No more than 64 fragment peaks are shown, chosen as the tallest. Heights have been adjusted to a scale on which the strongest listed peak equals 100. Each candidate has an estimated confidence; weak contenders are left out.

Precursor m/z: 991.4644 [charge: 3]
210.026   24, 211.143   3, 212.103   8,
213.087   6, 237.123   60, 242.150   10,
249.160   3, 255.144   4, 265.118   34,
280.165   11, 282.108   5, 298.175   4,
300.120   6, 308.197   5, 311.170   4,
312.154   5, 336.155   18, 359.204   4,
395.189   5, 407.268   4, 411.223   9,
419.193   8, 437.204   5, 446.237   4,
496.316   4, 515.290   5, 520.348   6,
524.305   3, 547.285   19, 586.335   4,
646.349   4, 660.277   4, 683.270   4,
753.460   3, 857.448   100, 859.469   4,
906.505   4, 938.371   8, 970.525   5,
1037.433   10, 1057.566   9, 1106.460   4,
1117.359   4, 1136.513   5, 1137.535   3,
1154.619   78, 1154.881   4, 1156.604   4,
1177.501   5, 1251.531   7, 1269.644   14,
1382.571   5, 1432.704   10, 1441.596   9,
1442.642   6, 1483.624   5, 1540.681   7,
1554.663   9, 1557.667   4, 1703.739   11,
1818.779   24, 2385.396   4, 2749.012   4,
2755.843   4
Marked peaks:
y3 +SPR	359.204
y4 +S	446.237
y5 +T	547.285
y6 +V	646.349
y8 +PN	857.448
y9 +L	970.525
y10 +S	1057.566
y11 +P	1154.619
y12 +D	1269.644
y13 +Y	1432.704
b2 +TY	265.118
b3 +A	336.155
b4 +T	437.204
b6 +MD	683.270
b12	1441.596
b13 +V	1540.681
b14 +Y	1703.739
b15 +D	1818.779
y2-NH3	255.144
b4-H2O	419.193
a2	237.123
int LP	211.143
int PN	212.103
int DP	213.087
int PSL-H2O	280.165
int DPS-H2O	282.108
int PSL	298.175
int DPS	300.120
int PNV	311.170
Matches:
1. TYATMDVVERC(+57.02)DVYDPSLPNVTSSPR [99%]
Mods: carbamidomethylation on C11; Molecular formula: C126H198N34O45S2; Calculated mass: 2971.3692 Da; Backbone bonds with an ion: 15 of 25; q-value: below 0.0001; Protein's organism: Leishmania tarentolae; Measured neutral mass: 2971.371 Da; Order taken from the database: T1-Y2, M5-D6, V7-D12, P19-N20, S24-R26

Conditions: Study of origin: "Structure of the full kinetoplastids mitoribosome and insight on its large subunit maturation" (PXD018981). The study's record names Leishmania tarentolae and Trypanosoma cruzi cruzi. Proteolytic enzyme: trypsin. Acquired on Q Exactive with HCD.